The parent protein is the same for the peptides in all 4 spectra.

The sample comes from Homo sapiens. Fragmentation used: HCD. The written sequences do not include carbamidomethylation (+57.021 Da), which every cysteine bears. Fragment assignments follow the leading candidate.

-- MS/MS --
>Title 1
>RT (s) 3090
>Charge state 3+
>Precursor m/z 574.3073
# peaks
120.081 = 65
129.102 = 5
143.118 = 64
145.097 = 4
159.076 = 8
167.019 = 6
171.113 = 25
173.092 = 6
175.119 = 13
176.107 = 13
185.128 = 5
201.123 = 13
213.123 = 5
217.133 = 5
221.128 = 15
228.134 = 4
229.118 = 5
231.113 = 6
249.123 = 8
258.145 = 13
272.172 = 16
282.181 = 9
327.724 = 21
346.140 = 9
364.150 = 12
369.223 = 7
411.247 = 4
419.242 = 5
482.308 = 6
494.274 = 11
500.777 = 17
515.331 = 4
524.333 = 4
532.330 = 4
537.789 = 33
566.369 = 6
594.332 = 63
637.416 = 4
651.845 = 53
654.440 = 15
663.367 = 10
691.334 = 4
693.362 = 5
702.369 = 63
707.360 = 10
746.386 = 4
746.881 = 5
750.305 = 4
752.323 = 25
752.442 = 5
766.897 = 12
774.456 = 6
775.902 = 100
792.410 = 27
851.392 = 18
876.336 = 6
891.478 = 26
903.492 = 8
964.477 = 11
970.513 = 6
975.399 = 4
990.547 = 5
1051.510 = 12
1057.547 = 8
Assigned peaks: 175.119 (y1 +R); 272.172 (y2 +P); 654.440 (y5 +LIR); 327.724 (y5²⁺); 494.274 (y8²⁺ +SMD); 537.789 (y9²⁺ +S); 594.332 (y10²⁺ +L); 651.845 (y11²⁺ +D); 702.369 (y12²⁺ +T); 775.902 (y13²⁺ +F); 171.113 (b2 +AV); 411.247 (y3-NH3); 524.333 (y4-NH3); 637.416 (y5-NH3); 752.442 (y6-NH3); 970.513 (y8-NH3); 1057.547 (y9-NH3); 693.362 (y12-H2O²⁺); 766.897 (y13-H2O²⁺); 143.118 (a2); 201.123 (LS internal); 221.128 (FT-CO internal); 229.118 (DL internal); 231.113 (FT-H2O internal); 249.123 (FT internal); 346.140 (FTD-H2O internal); 364.150 (FTD internal); 120.081 (imm. F)
Proposed peptide: AVFTDLSSMDLIRPR
How sure: very high, 99%

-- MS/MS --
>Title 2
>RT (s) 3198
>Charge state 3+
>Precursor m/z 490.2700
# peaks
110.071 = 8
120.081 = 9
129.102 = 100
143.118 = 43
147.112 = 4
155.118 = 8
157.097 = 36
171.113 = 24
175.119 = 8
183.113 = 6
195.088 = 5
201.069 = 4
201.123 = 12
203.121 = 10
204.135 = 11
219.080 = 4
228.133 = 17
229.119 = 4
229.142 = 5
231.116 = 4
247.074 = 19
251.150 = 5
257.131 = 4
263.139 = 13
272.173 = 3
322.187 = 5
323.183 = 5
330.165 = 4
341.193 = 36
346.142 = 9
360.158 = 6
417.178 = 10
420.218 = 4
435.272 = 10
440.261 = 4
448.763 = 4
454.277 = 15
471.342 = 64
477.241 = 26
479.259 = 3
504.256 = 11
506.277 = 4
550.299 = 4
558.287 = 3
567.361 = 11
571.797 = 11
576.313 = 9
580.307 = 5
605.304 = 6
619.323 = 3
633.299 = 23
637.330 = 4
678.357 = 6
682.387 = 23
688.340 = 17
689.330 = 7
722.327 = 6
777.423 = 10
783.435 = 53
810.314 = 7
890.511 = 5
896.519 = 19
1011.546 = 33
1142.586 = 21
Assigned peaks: 147.112 (y1 +K); 204.135 (y2 +G); 341.193 (y3 +H); 454.277 (y4 +I); 567.361 (y5 +I); 682.387 (y6 +D); 783.435 (y7 +T); 896.519 (y8 +I); 448.763 (y8²⁺); 1011.546 (y9 +D); 506.277 (y9²⁺); 1142.586 (y10 +M); 571.797 (y10²⁺); 157.097 (b2 +GV); 228.133 (b3 +A); 323.183 (y3-H2O); 129.102 (a2); 143.118 (VA-CO internal); 171.113 (VA internal); 195.088 (HG internal); 201.123 (DI-CO internal); 203.121 (VM-CO internal); 219.080 (MD-CO internal); 229.119 (DI internal); 231.116 (VM internal); 247.074 (MD internal); 251.150 (IH internal); 330.165 (DIT internal); 346.142 (VMD internal); 360.158 (MDI internal); 417.178 (AVMD internal); 479.259 (DIIH internal); 110.071 (imm. H)
Proposed peptide: GVAVMDITDIIHGK
How sure: high, 90%

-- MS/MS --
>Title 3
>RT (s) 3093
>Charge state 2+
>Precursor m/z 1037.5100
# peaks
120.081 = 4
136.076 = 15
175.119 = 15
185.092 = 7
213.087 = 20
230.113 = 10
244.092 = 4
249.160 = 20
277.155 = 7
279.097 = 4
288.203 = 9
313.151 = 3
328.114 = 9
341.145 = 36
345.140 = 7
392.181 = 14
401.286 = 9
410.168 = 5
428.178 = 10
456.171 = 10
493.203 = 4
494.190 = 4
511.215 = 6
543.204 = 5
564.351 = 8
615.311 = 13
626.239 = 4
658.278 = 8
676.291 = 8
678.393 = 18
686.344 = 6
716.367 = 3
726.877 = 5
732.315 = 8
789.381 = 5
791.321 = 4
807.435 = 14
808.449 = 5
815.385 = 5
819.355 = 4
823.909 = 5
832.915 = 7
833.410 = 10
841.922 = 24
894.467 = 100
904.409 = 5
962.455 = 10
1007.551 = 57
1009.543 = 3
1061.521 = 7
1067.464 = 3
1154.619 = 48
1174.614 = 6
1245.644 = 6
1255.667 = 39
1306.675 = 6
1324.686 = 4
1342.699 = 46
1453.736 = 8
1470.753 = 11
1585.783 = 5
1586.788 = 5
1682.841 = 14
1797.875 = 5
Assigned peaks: 175.119 (y1 +R); 288.203 (y2 +I); 401.286 (y3 +L); 564.351 (y4 +Y); 678.393 (y5 +N); 807.435 (y6 +E); 894.467 (y7 +S); 1007.551 (y8 +I); 1154.619 (y9 +F); 1255.667 (y10 +T); 1342.699 (y11 +S); 1470.753 (y12 +Q); 1585.783 (y13 +D); 1682.841 (y14 +P); 841.922 (y14²⁺); 1797.875 (y15 +D); 277.155 (b2 +LY); 392.181 (b3 +D); 732.315 (b6 +PDQ); 819.355 (b7 +S); 1067.464 (b9 +TF); 1324.686 (y11-H2O); 1453.736 (y12-NH3); 726.877 (y12-H2O²⁺); 832.915 (y14-H2O²⁺); 833.410 (y14-NH3²⁺); 249.160 (a2); 185.092 (DP-CO internal); 213.087 (DP internal); 244.092 (DQ internal); 279.097 (YD internal); 328.114 (DPD internal); 341.145 (PDQ internal); 428.178 (PDQS internal); 456.171 (DPDQ internal); 494.190 (SENY internal); 676.291 (PDQSTF internal); 120.081 (imm. F); 136.076 (imm. Y); 1586.788 (y13 M+1)
Proposed peptide: LYDPDQSTFISENYLIR
How sure: very high, 99%

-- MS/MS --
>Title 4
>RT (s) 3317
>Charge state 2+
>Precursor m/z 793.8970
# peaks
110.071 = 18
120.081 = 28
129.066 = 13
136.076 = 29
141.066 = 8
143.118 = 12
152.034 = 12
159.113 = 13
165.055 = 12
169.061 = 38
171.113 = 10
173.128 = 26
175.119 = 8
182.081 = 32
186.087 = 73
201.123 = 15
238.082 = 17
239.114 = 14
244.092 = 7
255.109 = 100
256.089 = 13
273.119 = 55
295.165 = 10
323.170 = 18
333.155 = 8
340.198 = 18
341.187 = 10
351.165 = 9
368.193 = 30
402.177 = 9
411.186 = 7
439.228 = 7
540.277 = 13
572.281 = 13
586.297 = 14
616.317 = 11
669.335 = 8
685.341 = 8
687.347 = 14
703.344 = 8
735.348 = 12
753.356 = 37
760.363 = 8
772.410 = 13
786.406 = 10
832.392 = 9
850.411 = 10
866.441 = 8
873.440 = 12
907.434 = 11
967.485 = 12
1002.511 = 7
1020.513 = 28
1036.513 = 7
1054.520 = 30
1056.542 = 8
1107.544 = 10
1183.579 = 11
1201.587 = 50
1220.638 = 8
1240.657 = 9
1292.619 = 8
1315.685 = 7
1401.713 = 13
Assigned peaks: 182.081 (y1 +Y); 295.165 (y2 +L); 753.356 (y6); 866.441 (y7 +I); 967.485 (y8 +T); 1054.520 (y9 +S); 1201.587 (y10 +F); 1401.713 (y12 +SI); 186.087 (b2 +GQ); 273.119 (b3 +S); 1292.619 (b12); 735.348 (y6-H2O); 1036.513 (y9-H2O); 1183.579 (y10-H2O); 169.061 (b2-NH3); 255.109 (b3-H2O); 256.089 (b3-NH3); 368.193 (b4-H2O); 703.344 (b7-H2O); 143.118 (GL-CO internal); 171.113 (GL internal); 173.128 (SI-CO internal); 201.123 (SI internal); 239.114 (HT internal); 402.177 (HTY internal); 439.228 (STIH internal); 110.071 (imm. H); 120.081 (imm. F); 136.076 (imm. Y)
Proposed peptide: GQSIFSTIHTYGLY
How sure: very high, 99%

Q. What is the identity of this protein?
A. Dedicator of cytokinesis protein 5 (DOCK5, Q9H7D0).